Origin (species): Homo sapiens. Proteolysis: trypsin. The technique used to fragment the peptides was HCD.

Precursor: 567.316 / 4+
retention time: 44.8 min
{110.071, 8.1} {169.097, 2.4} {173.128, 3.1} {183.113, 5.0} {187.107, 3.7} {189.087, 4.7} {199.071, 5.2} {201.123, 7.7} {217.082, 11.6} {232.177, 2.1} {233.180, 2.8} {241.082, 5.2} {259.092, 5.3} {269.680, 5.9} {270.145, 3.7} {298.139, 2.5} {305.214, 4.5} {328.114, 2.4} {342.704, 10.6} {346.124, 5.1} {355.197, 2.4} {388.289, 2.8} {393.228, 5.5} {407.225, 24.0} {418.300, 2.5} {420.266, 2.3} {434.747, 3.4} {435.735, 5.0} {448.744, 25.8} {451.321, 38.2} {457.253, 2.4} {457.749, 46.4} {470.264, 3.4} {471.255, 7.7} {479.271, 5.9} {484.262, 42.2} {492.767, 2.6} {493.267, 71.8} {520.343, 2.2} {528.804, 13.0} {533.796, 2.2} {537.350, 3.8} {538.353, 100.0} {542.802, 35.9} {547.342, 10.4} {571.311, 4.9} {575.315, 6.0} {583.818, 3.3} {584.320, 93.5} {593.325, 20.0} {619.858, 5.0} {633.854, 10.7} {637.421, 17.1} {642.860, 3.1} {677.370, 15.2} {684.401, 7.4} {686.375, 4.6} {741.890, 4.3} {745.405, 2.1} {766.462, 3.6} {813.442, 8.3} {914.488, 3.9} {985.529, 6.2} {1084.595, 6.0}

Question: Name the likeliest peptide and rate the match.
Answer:
1. (+304.21)-LEHETAVTVSEEVSK(+304.21) (firm)

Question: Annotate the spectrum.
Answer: 110.071 [immonium H] | 169.097 [internal-VS-H2O] | 173.128 [internal-VT-CO] | 183.113 [internal-VT-H2O] | 187.107 [internal-VS] | 189.087 [internal-SE-CO] | 199.071 [internal-SE-H2O] | 201.123 [internal-VT] | 217.082 [internal-SE] | 241.082 [internal-EE-H2O] | 259.092 [internal-EE] | 269.680 [y2 2+] | 305.214 [whole tag] | 328.114 [internal-SEE-H2O] | 342.704 [b3 2+] | 346.124 [internal-SEE] | 407.225 [b4 2+] | 418.300 [b1] | 448.744 [b5-H2O 2+] | 451.321 [y1] | 457.749 [b5 2+] | 484.262 [b6-H2O 2+] | 493.267 [b6 2+] | 520.343 [y2-H2O] | 533.796 [b7-H2O 2+] | 538.353 [y2] | 542.802 [b7 2+] | 547.342 [b2] | 584.320 [b8-H2O 2+] | 593.325 [b8 2+] | 633.854 [b9-H2O 2+] | 637.421 [y3] | 642.860 [b9 2+] | 677.370 [b10-H2O 2+] | 684.401 [b3] | 686.375 [b10 2+] | 741.890 [b11-H2O 2+] | 766.462 [y4] | 813.442 [b4] | 914.488 [b5] | 985.529 [b6] | 1084.595 [b7]

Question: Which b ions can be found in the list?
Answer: b1, b2, b3, b4, b5, b6, b7, b8, b9 and b10.